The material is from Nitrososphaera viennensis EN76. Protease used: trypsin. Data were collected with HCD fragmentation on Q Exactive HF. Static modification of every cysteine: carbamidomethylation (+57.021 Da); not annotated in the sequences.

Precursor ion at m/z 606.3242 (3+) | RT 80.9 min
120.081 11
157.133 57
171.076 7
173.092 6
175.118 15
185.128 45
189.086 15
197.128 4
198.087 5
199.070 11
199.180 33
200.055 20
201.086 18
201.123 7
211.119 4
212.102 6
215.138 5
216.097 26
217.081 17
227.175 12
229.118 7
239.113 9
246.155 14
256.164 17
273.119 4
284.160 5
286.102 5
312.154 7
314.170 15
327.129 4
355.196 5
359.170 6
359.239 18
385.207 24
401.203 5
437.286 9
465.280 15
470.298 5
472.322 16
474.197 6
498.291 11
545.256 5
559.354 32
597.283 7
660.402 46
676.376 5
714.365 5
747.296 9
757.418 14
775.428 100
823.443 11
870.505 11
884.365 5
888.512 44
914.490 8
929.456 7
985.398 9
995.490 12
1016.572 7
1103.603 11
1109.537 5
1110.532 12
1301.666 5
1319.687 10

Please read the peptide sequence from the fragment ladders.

For precursor m/z 606.3242 and charge 3+: neutral mass 1815.951 Da.

y ladder (C-terminus first), start = water + proton (19.018):
y1 175.118: +156.100 = R
y2 246.155: +71.037 = A
y3 359.239: +113.084 = L/I
y4 472.322: +113.083 = L/I
y5 559.354: +87.032 = S
y6 660.402: +101.048 = T
y7 775.428: +115.026 = D
y8 888.512: +113.084 = L/I
y9 1016.572: +128.060 = Q
y10 1103.603: +87.031 = S
y12 1319.687: +216.084 = maybe D + T, or E + S; order not shown
MH+ minus the last y ion: 497.27 = residues left unassigned

b series (read from the N-terminus; start 1.007, a proton):
b2 185.128: +184.121 = maybe A + L/I; order not shown
b3 256.164: +71.036 = A
b4 385.207: +129.043 = E
b5 498.291: +113.084 = L/I
b7 714.365: +216.074 = maybe D + T, or E + S; order not shown
b9 929.456: +215.091 = maybe N + T, or Q + S; order not shown

These steps get as far as (184.121 Da)AEL(216.074 Da)SQLDTSLLAR, leaving the gaps open. I and L are not distinguished.

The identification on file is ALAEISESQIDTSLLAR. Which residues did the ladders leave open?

- AL: calculated 184.121, observed 184.121
- SE: calculated 216.075, observed 216.074
Calculated mass 1815.958 Da; observed 1815.951 Da.

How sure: firm
Explained peaks: 157.13 (a2), 171.08 (int(TS-H2O)), 173.09 (int(AE-CO)), 175.12 (y1), 185.13 (b2), 189.09 (int(TS)), 198.09 (int(SQ-H2O)), 199.07 (int(SE-H2O)), 199.18 (int(LL-CO)), 201.09 (int(AE)), 201.12 (int(IS)), 216.10 (int(SQ)), 217.08 (int(SE)), 227.18 (int(LL)), 229.12 (int(ID)), 246.16 (y2), 256.16 (b3), 314.17 (int(LAE)), 359.24 (y3), 385.21 (b4), 401.20 (int(AEIS)), 470.30 (a5), 472.32 (y4), 498.29 (b5), 559.35 (y5), 660.40 (y6), 714.37 (b7), 757.42 (y7-H2O), 775.43 (y7), 870.51 (y8-H2O), 888.51 (y8), 929.46 (b9), 1016.57 (y9), 1103.60 (y10), 1301.67 (y12-H2O), 1319.69 (y12)